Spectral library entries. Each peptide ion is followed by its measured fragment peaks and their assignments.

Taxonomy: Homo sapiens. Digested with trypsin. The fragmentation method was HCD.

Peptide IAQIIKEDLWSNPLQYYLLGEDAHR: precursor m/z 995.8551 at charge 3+
110.072	13	imm. H
120.081	8	?
129.102	8	?
130.065	8	?
136.076	15	imm. Y
157.134	9	a2
159.092	24	imm. W
175.119	22	y1
183.149	16	internal PL-CO
185.128	9	b2
197.128	9	?
211.144	12	internal PL
228.171	8	?
270.108	9	?
288.118	12	?
313.187	43	b3
339.203	41	internal PLQ
383.217	25	y3
398.276	7	a4
398.737	7	?
426.271	26	b4
498.242	18	y4
539.356	13	b5
616.302	7	?
627.284	13	y5
665.329	14	internal PLQYY
672.335	7	?
673.828	7	y11-H2O++
684.305	100	y6
697.377	7	b12-H2O++
754.910	9	b13++
779.385	10	y7-H2O
787.902	16	y13++
796.470	31	?
797.381	66	?
803.412	9	?
873.422	7	?
910.473	55	y8
916.461	7	?
957.013	13	b16++
968.508	6	?
1024.605	24	b9
1073.537	57	y9
1075.529	11	?
1160.598	6	?
1210.676	16	b10
1224.113	7	y20++
1236.602	59	y10
1260.710	7	?
1280.656	7	y21++
1292.704	7	?
1293.230	9	?
1347.647	10	?
1364.660	33	y11
1366.691	7	?
1393.744	7	b12-H2O
1394.766	10	?
1395.751	7	?
1411.759	25	b12
1477.757	7	y12
1511.876	9	?
1512.861	7	?
1574.820	13	?
1575.773	9	?
How sure: 0.99

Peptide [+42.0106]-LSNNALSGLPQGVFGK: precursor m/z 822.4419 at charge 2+
105.401	5	?
120.080	8	imm. F
128.107	17	a1
129.100	6	?
147.114	8	y1
152.600	6	?
174.197	6	?
176.707	5	?
181.687	5	?
203.648	5	?
204.135	13	y2
225.124	11	b2-H2O
243.131	6	b2
261.501	6	?
280.600	6	?
290.733	6	?
294.693	7	?
351.202	33	y3
354.200	6	?
357.173	8	b3
357.707	7	?
390.547	6	?
432.305	6	?
443.228	7	a4
455.107	6	?
471.218	25	b4
496.552	6	?
524.253	8	b5-H2O
525.225	7	b5-NH3
542.257	71	b5
573.964	7	?
655.350	9	b6
732.404	100	y7
745.073	6	?
781.379	11	b8-H2O
845.496	14	y8
856.892	6	?
891.971	6	?
902.509	40	y9
989.542	79	y10
1015.611	5	?
1102.624	61	y11
1107.265	6	?
1173.664	22	y12
1243.440	6	?
How sure: 0.99

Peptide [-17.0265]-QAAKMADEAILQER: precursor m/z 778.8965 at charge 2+
129.103	79	?
158.093	2	y1-NH3
175.120	18	y1
200.141	26	internal AK
215.122	5	?
225.106	2	?
226.118	2	a3
287.136	2	y2-NH3
304.164	8	y2
316.115	2	internal ADE
318.112	1	internal MAD
331.183	1	internal AKM
364.198	2	b4-H2O
382.212	11	b4
383.210	1	?
415.198	3	y3-NH3
432.222	15	y3
435.234	2	?
437.255	12	?
438.253	2	?
446.211	1	internal KMAD
453.248	2	?
485.258	2	a5
491.266	1	?
495.241	30	b5-H2O
500.238	1	?
508.290	6	?
513.252	41	b5
515.255	1	?
528.281	4	y4-NH3
545.308	28	y4
556.295	5	a6
584.289	18	b6
631.282	2	?
646.285	2	?
652.344	14	y11++
653.335	5	?
658.393	18	y5
681.305	2	b7-H2O
687.860	3	y12++
688.357	6	?
699.314	18	b7
729.428	29	y6
757.401	1	?
769.891	7	p-H2O++
770.389	11	p-NH3++
810.352	2	b8-H2O
840.464	2	y7-H2O
858.472	39	y7
881.389	2	b9-H2O
899.406	2	b9
973.500	56	y8
984.478	2	?
1012.478	7	b10
1044.539	100	y9
1074.517	1	?
1125.563	2	b11
1129.575	1	?
1175.579	76	y10
1303.669	2	y11
1304.689	2	?
How sure: 0.99

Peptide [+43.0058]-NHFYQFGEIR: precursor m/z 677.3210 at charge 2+
101.071	30	imm. Q
102.056	4	imm. E
110.072	100	imm. H
120.081	35	imm. F
129.102	55	?
130.065	4	?
130.086	21	?
136.076	60	imm. Y
147.113	35	?
157.098	11	?
158.092	7	y1-NH3
175.119	44	y1
183.149	5	?
197.129	5	?
200.140	17	?
218.057	5	?
224.115	22	?
231.113	17	?
235.081	25	?
237.124	5	?
242.187	4	?
249.124	6	?
250.094	13	?
252.109	31	?
257.139	13	internal HF-CO
259.108	15	?
260.197	21	?
263.069	7	?
267.121	4	a2
271.177	6	y2-NH3
272.172	19	?
278.088	40	b2-NH3
285.136	15	internal HF
288.202	35	y2
292.131	5	internal YQ
295.114	59	b2
304.132	5	?
306.074	16	?
334.140	5	internal FGE
376.155	12	?
387.168	16	?
397.161	6	?
399.179	4	?
419.156	11	?
425.159	15	b3-NH3
442.184	4	b3
474.267	12	y4
571.344	23	?
597.319	6	?
604.302	4	y5-NH3
614.351	21	?
621.335	18	y5
627.378	13	?
635.341	14	?
661.311	5	?
704.890	4	?
705.401	4	?
706.432	15	?
726.449	5	?
749.385	23	y6
824.431	4	?
912.453	69	y7
989.471	4	?
1059.522	49	y8
How sure: 0.99